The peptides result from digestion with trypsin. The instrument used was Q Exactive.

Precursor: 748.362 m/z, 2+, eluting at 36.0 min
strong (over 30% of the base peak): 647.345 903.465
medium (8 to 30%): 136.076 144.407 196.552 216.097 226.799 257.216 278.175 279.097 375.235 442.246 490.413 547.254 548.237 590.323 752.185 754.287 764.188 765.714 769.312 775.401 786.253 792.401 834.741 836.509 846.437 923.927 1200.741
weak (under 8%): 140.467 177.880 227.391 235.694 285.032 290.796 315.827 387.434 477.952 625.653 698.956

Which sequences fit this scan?
YDTNVGAQGSQLSR 99%

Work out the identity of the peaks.
136.08: Imm-Y, 216.10: TN internal, 279.10: b2, 375.24: y3, 590.32: y5, 647.35: y6, 775.40: y7, 846.44: y8, 903.47: y9

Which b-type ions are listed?
b2.